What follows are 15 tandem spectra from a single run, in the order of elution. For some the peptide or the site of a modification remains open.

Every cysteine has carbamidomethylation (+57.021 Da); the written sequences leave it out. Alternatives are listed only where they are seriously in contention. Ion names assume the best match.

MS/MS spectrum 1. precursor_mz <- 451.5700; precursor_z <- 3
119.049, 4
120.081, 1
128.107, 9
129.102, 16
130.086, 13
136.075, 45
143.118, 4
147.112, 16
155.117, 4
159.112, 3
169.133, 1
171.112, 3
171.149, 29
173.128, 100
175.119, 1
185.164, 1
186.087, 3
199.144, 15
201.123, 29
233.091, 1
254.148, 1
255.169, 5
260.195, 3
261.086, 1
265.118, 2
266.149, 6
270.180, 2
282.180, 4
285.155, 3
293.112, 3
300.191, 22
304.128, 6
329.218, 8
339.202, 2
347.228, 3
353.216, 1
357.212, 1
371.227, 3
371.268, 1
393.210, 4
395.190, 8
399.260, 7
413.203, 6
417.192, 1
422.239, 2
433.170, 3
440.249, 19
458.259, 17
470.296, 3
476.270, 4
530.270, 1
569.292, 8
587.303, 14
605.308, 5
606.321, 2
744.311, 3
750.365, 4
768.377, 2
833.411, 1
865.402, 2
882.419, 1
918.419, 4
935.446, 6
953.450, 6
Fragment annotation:
a2	173.128
imm Y	136.075
b2	201.123
internal VV-28	171.149
b3	300.191
y4-18	458.259
y1	147.112
y1-18	129.102
internal VV	199.144
y5-18	587.303
y1-17	130.086
y3-18	329.218
b4	399.260
y8-18	935.446
y8	953.450
y5	605.308
y6-18	750.365
y4	476.270
internal VA-28	143.118
b3-18	282.180
internal VAN	285.155
b5	470.296
y3	347.228
internal YE	293.112
internal AN	186.087
y2	260.195
internal VA	171.112
internal YE-28	265.118
y6	768.377
internal VVA	270.180
y7	882.419
Putative peptide: SIVVANYEESIK as its M+1 isotope
Match confidence: good
Chemical formula: C60H98N14O21

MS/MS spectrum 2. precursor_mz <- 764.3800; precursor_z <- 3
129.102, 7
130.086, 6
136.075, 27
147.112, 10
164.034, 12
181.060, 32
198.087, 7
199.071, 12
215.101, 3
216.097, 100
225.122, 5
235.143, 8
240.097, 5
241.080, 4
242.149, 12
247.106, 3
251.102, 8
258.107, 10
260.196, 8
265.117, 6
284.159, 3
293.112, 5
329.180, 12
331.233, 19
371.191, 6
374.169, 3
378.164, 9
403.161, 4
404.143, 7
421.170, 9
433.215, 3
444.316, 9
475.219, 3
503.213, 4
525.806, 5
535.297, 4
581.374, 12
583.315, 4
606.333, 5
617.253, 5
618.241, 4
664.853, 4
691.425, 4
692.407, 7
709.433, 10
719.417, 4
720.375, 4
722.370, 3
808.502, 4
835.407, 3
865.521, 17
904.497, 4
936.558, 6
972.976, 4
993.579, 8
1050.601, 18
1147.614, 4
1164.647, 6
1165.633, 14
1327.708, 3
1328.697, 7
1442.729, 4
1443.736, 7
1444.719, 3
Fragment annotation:
b2	216.097
imm Y	136.075
y3	331.233
y11	1050.601
y8	865.521
y12	1165.633
b3	329.180
b2-17	199.071
internal QI	242.149
y5	581.374
y1	147.112
internal QE	258.107
y6	709.433
internal QEY	421.170
y4	444.316
internal YVD	378.164
y2	260.196
y10	993.579
y6-17	692.407
b2-18	198.087
y13	1328.697
y1-18	129.102
internal EY-28	265.117
internal IQE	371.191
y1-17	130.086
y9	936.558
internal QE-18	240.097
y11^2+	525.806
internal EY	293.112
y13^2+	664.853
y7	808.502
y12^2+	583.315
internal QEY-18	403.161
y18-18^2+	972.976
internal VD	215.101
Putative peptide: SQIQEYVDYN[Deamidated]GGAGVQHIALK
Match confidence: firm
Chemical formula: C101H155N27O34

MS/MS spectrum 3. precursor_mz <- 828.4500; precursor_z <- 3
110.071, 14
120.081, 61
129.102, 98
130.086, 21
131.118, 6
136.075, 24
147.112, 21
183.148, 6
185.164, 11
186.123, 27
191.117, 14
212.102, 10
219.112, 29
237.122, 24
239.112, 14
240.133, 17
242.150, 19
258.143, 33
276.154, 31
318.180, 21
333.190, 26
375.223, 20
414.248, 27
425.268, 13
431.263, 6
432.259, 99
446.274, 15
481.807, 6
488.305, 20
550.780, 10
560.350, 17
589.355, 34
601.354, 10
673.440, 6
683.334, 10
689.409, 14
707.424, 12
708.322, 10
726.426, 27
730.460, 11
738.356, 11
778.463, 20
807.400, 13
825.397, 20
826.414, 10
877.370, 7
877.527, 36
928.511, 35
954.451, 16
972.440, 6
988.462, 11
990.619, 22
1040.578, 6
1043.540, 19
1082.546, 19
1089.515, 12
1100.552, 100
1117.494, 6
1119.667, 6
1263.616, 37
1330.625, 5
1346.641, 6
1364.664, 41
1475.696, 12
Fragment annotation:
y10	1100.552
b4	432.259
y1-18	129.102
imm F	120.081
y12	1364.664
y11	1263.616
b8	877.527
y8	928.511
y5	589.355
y2-18	258.143
y2	276.154
internal FA	219.112
internal GK	186.123
b4-18	414.248
b3	333.190
imm Y	136.075
b9	990.619
internal FAV	318.180
y1	147.112
y1-17	130.086
y3	375.223
y4	488.305
b7	778.463
internal LQ	242.150
y10-18	1082.546
y9	1043.540
b5	560.350
internal VKFA	446.274
internal TH	239.112
b6-18	689.409
imm H	110.071
internal FA-28	191.117
b6	707.424
y13-17	1475.696
y13-17^2+	738.356
b11-18^2+	601.354
y10^2+	550.780
y12-18	1346.641
internal FAVL	431.263
Putative peptide: FGKVKFAVLQTYGDTTHTLVEK as its M+1 isotope
Match confidence: good
Chemical formula: C115H180N28O33

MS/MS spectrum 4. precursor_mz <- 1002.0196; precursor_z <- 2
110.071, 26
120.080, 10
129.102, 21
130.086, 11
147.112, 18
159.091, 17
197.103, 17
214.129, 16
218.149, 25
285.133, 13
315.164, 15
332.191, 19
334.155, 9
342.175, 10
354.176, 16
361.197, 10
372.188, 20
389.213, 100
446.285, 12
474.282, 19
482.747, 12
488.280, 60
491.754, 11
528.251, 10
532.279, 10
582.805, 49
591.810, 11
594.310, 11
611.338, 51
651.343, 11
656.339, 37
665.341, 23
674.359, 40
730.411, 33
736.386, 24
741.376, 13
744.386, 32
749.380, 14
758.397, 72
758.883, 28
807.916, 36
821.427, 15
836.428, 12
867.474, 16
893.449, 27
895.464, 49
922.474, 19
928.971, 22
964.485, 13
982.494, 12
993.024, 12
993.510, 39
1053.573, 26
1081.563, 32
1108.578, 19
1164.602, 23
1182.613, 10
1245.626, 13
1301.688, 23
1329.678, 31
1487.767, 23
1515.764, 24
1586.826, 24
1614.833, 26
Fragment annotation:
y4	389.213
y5	488.280
b5	611.338
b10-18^2+	582.805
b7	895.464
y6	674.359
precursor-17^2+	993.510
b11-18^2+	656.339
b13^2+	807.916
b9	1081.563
b11	1329.678
b15^2+	893.449
a9	1053.573
imm H	110.071
b13	1614.833
y2	218.149
b12	1515.764
a13	1586.826
a11	1301.688
b11^2+	665.341
b10-18	1164.602
a12	1487.767
b16^2+	928.971
y1-18	129.102
y4-17	372.188
y10	1108.578
y3	332.191
y8	922.474
b4	474.282
y1	147.112
b2-17	197.103
imm W	159.091
a7	867.474
b2	214.129
y7	821.427
y3-17	315.164
b12-18^2+	749.380
b6-17	741.376
b8-18	964.485
internal HF	285.133
y11	1245.626
b14^2+	836.428
a4	446.285
b8-18^2+	482.747
b8	982.494
b10^2+	591.810
y1-17	130.086
b8^2+	491.754
b5-17	594.310
b10	1182.613
internal VGNA	342.175
imm F	120.080
b9-18^2+	532.279
b3	361.197
internal FW	334.155
Putative peptide: GRFLHFHSVTFWVGNAK
Match confidence: firm
Chemical formula: C96H135N27O21

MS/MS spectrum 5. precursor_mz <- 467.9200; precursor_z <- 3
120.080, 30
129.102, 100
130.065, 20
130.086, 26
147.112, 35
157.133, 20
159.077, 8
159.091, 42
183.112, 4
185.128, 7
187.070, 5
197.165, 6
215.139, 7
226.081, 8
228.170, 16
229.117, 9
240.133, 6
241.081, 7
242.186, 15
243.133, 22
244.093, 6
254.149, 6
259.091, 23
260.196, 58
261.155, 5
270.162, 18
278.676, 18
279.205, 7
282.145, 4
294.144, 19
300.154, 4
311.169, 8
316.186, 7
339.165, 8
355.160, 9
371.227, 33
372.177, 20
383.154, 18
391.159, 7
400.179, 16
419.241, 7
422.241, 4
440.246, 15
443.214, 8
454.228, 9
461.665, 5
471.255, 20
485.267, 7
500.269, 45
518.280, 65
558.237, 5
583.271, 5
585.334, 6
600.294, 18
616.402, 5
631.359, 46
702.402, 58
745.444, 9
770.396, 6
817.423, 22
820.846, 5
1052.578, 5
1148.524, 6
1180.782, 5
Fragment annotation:
y1-18	129.102
y4	518.280
y2	260.196
y6	702.402
y5	631.359
y4-18	500.269
y1	147.112
y3-18	371.227
y1-17	130.086
internal EE	259.091
y7	817.423
internal LE	243.133
b4	471.255
internal LEE	372.177
internal AL-28	157.133
b2	228.170
y2-18	242.186
b4-17	454.228
internal ID	229.117
internal DA-28	159.077
internal EN-18	226.081
internal ALEE	443.214
internal AL	185.128
y5^2+	316.186
internal KENI	485.267
internal LE-28	215.139
internal EE-18	241.081
b7	770.396
internal EN	244.093
internal DA	187.070
internal IDA	300.154
Putative peptide: VKENIDALEELK as its M+1 isotope
Match confidence: good
Alternatives: VKEN[Deamidated]IDALEELK [speculative]
Either deamidation, or the instrument picked a heavier isotope.
Chemical formula: C61H105N15O22

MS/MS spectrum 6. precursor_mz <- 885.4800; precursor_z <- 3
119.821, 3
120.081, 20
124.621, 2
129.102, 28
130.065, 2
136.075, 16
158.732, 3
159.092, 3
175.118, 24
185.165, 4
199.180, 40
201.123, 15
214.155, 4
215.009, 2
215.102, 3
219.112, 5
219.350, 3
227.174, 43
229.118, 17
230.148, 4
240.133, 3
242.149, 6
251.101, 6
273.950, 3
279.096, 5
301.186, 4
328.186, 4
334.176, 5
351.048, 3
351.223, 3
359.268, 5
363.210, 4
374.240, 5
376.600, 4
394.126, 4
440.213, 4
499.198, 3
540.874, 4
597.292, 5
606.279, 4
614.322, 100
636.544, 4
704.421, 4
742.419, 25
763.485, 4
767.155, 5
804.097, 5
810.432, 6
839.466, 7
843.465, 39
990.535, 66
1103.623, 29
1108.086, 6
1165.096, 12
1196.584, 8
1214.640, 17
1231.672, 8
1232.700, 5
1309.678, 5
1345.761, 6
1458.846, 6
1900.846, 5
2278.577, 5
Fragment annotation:
y5	614.322
y8	990.535
b2	227.174
a2	199.180
y7	843.465
y9	1103.623
y6	742.419
y1	175.118
imm F	120.081
y10-17	1214.640
imm Y	136.075
y10	1231.672
b10	1196.584
y14^2+	839.466
internal LQ	242.149
internal DY-28	251.101
b11	1309.678
y5-17	597.292
internal DY	279.096
internal GYL	334.176
internal TK	230.148
internal DYD	394.126
internal LVD	328.186
internal LQ-28	214.155
internal PVQD	440.213
internal VD	215.102
Putative peptide: ILVDYDEKGYLLQIFTKPVQDR as its M+1 isotope
Match confidence: good
Chemical formula: C123H193N29O36

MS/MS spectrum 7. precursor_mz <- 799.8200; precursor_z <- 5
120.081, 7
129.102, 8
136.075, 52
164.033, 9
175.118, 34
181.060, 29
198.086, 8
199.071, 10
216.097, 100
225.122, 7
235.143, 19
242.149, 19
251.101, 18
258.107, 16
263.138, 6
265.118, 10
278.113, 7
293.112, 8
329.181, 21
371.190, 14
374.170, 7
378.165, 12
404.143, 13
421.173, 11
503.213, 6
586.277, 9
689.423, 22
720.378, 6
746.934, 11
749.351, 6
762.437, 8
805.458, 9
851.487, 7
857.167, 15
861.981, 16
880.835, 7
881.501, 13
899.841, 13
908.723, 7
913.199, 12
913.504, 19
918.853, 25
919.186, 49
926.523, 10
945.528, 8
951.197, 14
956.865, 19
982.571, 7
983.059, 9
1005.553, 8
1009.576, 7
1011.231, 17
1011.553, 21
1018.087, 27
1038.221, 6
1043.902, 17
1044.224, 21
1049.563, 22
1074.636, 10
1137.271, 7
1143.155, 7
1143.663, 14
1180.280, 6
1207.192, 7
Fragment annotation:
b2	216.097
imm Y	136.075
y25^3+ 13C	919.186
y1	175.118
y17^2+	1018.087
y25^3+	918.853
y11^2+	689.423
y28^3+	1049.563
b3	329.181
internal YV-28	235.143
internal QI	242.149
y26^3+	956.865
y27^3+	1011.231
internal QE	258.107
y14^2+	861.981
y22^3+	857.167
y19^2+ 13C	1143.663
internal IQE	371.190
y24^3+	899.841
internal YVD	378.165
internal QEY	421.173
y12^2+	746.934
b2-17	199.071
y18^2+	1074.636
internal EY-28	265.118
b5	586.277
internal EY	293.112
b2-18	198.086
y19^3+	762.437
y20^2+	1207.192
y17-17^2+	1009.576
y16^2+	982.571
internal YN	278.113
y19^2+	1143.155
y23^3+	880.835
b6	749.351
internal YV	263.138
Putative peptide: SQIQEYVDYNGGAGVQHIALKTEDIITAIRHLRER as its M+1 isotope
Match confidence: fair
Alternatives: SQIQEYVDYN[Deamidated]GGAGVQHIALKTEDIITAIRHLRER [speculative]
Either deamidation, or the instrument picked a heavier isotope.

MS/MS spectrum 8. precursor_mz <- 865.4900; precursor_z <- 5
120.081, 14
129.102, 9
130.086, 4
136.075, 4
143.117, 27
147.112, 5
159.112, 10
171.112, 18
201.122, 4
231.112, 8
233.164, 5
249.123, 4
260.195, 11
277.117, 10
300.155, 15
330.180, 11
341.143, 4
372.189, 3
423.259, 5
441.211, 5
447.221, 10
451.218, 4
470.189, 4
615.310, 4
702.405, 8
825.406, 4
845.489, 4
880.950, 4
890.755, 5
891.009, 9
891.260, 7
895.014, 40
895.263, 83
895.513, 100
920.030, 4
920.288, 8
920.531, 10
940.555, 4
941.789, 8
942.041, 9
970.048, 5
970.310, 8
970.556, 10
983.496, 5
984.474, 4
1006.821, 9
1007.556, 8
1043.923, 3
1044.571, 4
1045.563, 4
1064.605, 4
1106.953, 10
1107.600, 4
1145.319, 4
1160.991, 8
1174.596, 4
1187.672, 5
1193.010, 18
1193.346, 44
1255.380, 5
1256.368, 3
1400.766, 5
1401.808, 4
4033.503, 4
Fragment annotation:
y30^3+ 13C	1193.346
a2	143.117
y30^3+	1193.010
b2	171.112
b3	300.155
imm F	120.081
y2	260.195
b4	447.221
y1-18	129.102
y6	702.405
y1	147.112
y12	1400.766
y1-17	130.086
imm Y	136.075
internal KEN	372.189
Putative peptide: GLEFLSVPSTYYKQLREKLKTAKIKVKENIDALEELK as its M+1 isotope
Match confidence: good
Chemical formula: C198H329N49O58

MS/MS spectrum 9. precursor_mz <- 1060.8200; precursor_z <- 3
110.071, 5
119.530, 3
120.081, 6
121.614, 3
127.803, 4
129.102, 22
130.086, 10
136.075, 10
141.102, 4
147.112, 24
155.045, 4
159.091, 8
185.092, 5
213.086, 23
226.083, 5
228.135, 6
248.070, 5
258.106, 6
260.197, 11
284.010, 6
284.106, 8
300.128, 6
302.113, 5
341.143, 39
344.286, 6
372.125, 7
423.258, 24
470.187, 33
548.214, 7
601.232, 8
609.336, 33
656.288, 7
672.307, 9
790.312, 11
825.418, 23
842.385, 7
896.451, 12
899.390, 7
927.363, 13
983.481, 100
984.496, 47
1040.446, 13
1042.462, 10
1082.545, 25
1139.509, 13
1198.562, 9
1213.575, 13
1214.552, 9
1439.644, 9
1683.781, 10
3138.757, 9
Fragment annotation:
y8	983.481
internal QPD	341.143
internal PDQE	470.187
y4	609.336
y9	1082.545
y3	423.258
y1	147.112
y6	825.418
internal PD	213.086
y1-18	129.102
y10	1213.575
b18-18^2+	1040.446
y7	896.451
y2	260.197
imm Y	136.075
y1-17	130.086
y21-18^2+	1214.552
b10	1198.562
imm W	159.091
internal GNQ	300.128
internal QE	258.106
imm H	110.071
b2	248.070
internal PD-28	185.092
Putative peptide: CSLEMIDHIVGNQPDQEMVSASEWYLK as its M+1 isotope
Match confidence: fair
Alternatives: CSLEMIDHIVGNQPDQ[Deamidated]EMVSASEWYLK [speculative]
Either deamidation, or the instrument picked a heavier isotope.

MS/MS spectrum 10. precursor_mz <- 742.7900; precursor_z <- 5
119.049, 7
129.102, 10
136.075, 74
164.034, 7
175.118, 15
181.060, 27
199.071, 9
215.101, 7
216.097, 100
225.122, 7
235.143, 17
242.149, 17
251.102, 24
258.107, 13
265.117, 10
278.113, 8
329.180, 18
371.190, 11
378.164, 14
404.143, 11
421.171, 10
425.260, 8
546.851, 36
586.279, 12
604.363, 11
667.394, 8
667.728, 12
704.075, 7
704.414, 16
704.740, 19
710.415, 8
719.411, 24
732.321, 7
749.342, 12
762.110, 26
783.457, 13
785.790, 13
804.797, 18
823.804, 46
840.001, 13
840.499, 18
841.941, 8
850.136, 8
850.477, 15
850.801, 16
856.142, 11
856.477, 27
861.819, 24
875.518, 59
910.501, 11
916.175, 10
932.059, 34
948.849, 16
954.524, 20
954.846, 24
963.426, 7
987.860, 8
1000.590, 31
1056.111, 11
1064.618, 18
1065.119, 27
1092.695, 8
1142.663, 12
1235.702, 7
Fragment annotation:
b2	216.097
imm Y	136.075
y15^2+	875.518
y23^3+	823.804
y9^2+	546.851
y16^2+	932.059
y17^2+	1000.590
y18^2+ 13C	1065.119
y20^3+	762.110
y26^3+	954.846
y12^2+	719.411
y22^3+	804.797
y18^2+	1064.618
b3	329.180
y14^2+ 13C	840.499
internal QI	242.149
y1	175.118
internal YVD	378.164
internal QE	258.107
y14^2+	840.001
y21^3+	785.790
y13^2+	783.457
b5	586.279
y20^2+	1142.663
b6	749.342
y17^3+ 13C	667.728
internal IQE	371.190
y10^2+	604.363
y18-17^2+	1056.111
internal QEY	421.171
b2-17	199.071
y17^3+	667.394
y3	425.260
y27^3+	987.860
y9	1092.695
internal VD	215.101
b6-17	732.321
Putative peptide: SQIQEYVDYN[Deamidated]GGAGVQHIALKTEDIITAIRHLR
Match confidence: good
Alternatives: SQIQEYVDYNGGAGVQHIALKTEDIITAIRHLR as its M+1 isotope [speculative]
Either deamidation, or the instrument picked a heavier isotope.
Chemical formula: C163H261N47O52

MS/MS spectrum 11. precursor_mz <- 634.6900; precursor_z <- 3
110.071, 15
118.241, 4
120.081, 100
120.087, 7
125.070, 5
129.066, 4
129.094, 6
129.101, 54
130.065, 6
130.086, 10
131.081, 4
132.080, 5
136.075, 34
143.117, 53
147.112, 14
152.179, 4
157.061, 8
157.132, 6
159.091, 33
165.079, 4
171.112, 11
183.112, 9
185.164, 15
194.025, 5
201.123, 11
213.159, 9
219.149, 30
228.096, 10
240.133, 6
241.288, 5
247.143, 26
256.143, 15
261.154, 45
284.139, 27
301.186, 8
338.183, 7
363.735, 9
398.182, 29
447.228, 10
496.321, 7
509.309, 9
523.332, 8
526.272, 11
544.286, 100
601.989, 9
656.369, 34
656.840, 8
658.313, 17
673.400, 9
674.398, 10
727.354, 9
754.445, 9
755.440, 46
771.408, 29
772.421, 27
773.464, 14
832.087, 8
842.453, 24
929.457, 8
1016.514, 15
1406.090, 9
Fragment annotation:
imm F	120.081
y4	544.286
y1-18	129.101
b7-17	755.440
y2	261.154
b6-17	656.369
imm W	159.091
internal VF-28	219.149
internal NPW	398.182
y6	771.408
internal PW	284.139
internal VF	247.143
y7	842.453
internal IV-28	185.164
internal PW-28	256.143
y9	1016.514
y1	147.112
y4-18	526.272
internal LS	201.123
y1-17	130.086
y3	447.228
b6 13C	674.398
internal IV	213.159
b5-17	509.309
b6	673.400
internal LS-18	183.112
y2^2+	131.081
Putative peptide: QGKIVFVLSSALNPWNK as its M+1 isotope
Match confidence: good
Chemical formula: C89H141N23O23

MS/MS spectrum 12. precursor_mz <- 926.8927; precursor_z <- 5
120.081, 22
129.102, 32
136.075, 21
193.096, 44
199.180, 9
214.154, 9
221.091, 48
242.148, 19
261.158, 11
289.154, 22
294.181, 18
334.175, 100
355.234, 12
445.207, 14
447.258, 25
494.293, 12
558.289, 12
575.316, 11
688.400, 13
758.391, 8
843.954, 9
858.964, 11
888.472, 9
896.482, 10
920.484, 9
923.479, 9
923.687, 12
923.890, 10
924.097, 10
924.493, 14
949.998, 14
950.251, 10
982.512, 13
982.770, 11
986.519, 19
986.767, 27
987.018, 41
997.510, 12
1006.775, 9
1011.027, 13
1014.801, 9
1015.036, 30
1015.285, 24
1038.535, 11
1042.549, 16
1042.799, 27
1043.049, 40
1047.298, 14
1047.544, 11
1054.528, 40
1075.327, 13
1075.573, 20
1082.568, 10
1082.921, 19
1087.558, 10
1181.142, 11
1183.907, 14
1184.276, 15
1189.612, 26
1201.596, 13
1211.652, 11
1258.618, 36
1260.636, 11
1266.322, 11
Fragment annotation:
b3	334.175
b2	221.091
a2	193.096
y10	1054.528
y12	1258.618
y1-18	129.102
y31^3+	1189.612
b4	447.258
imm F	120.081
imm Y	136.075
y2	294.181
y11	1201.596
b6	688.400
internal LLQ	355.234
b5-17	558.289
precursor-17^5+ 13C	923.687
y9	997.510
y4	494.293
b5	575.316
precursor-17^5+ 13C3	924.097
precursor-17^5+ 13C2	923.890
precursor-17^5+	923.479
Putative peptide: GYLLQIFTKPVQDRPTLFLEVIQRHNHQGFGAGNFNSLFK
Match confidence: good
Chemical formula: C215H325N59O56

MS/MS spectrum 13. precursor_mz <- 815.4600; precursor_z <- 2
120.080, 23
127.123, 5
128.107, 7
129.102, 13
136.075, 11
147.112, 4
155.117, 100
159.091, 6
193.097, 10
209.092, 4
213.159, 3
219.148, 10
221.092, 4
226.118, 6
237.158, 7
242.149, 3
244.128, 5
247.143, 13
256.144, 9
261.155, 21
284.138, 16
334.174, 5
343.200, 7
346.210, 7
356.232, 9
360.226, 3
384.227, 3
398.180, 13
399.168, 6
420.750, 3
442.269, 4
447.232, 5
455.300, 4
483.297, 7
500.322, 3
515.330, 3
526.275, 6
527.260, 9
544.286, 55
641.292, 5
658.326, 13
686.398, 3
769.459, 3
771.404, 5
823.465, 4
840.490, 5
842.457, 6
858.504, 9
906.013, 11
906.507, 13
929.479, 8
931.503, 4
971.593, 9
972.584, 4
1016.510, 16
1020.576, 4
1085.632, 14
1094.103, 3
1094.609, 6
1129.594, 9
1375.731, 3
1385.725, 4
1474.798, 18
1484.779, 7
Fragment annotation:
y4	544.286
imm F	120.080
y2	261.155
y13	1474.798
y9	1016.510
internal NPW	398.180
y1-18	129.102
y5	658.326
y4-17	527.260
y10	1129.594
y8	929.479
b2-18	237.158
b4-18	483.297
internal VFV	346.210
a1	128.107
y4-18	526.275
imm W	159.091
y7	842.457
y3	447.232
y6	771.404
y2-17	244.128
b9	972.584
y1	147.112
internal FVL	360.226
y12	1375.731
b3-18	384.227
Putative peptide: [Acetyl]-IVFVLSSALNPWNK
Match confidence: good
Chemical formula: C78H120N18O20

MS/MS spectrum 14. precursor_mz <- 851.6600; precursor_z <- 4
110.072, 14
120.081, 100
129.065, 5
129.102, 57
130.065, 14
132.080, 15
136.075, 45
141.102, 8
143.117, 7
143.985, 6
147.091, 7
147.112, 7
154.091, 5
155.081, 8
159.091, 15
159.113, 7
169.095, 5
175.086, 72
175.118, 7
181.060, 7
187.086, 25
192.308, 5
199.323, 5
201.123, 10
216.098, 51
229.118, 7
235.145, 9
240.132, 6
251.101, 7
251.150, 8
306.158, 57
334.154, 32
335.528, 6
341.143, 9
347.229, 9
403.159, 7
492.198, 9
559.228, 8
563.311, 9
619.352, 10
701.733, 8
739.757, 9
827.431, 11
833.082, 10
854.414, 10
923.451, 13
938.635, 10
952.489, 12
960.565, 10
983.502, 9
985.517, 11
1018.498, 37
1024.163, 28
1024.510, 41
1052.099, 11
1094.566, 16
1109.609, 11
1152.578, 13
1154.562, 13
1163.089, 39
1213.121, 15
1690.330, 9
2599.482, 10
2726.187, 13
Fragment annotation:
imm F	120.081
a2	306.158
y1-18	129.102
imm Y	136.075
b2	334.154
y27^3+	1024.163
imm W	159.091
y21^2+	1213.121
imm H	110.072
y10	1152.578
y20-18^2+	1154.562
y3	347.229
y1	147.112
Putative peptide: FWSVDDTQVHTEYSSLRSIVVAN[Deamidated]YEESIK
Match confidence: tentative
Alternatives: FWSVDDTQ[Deamidated]VHTEYSSLRSIVVANYEESIK [speculative]
Positional isomers that this scan does not fully resolve.

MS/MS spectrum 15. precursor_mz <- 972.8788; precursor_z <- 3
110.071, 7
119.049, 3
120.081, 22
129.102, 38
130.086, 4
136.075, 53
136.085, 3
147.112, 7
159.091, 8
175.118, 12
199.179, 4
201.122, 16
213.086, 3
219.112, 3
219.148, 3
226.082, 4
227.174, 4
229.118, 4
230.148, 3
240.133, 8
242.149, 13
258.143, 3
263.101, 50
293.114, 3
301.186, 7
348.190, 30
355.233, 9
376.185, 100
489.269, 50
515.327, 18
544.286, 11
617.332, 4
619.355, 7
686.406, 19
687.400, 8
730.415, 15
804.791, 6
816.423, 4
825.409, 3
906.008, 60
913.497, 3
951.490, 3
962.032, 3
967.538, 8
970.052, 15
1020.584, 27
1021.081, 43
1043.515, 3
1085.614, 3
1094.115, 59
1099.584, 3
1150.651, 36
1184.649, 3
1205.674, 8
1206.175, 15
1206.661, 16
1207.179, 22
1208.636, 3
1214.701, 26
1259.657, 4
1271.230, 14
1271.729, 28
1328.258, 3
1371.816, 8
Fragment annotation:
b3	376.185
y15^2+	906.008
y18^2+	1094.115
imm Y	136.075
b4	489.269
b2	263.101
y17^2+ 13C	1021.081
y19^2+	1150.651
a3	348.190
y21^2+ 13C	1271.729
y17^2+	1020.584
y20^2+	1214.701
imm F	120.081
y11^2+	686.406
y4	515.327
internal EV-28	201.122
b6	730.415
y16^2+	970.052
y20-17^2+	1206.175
y21^2+	1271.230
internal LQ	242.149
y1	175.118
internal LLQ	355.233
y11	1371.816
y20-18^2+	1205.674
internal EV	229.118
b5	617.332
internal LL-28	199.179
internal LL	227.174
y18-17^2+	1085.614
internal TK	230.148
Putative peptide: [Acetyl]-GYLLQIFTKPVQDRPTLFLEVIQR
Match confidence: good
Chemical formula: C137H218N34O36

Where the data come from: The biological source of the sample is Homo sapiens. The digestion used trypsin. Method used for fragmentation: HCD.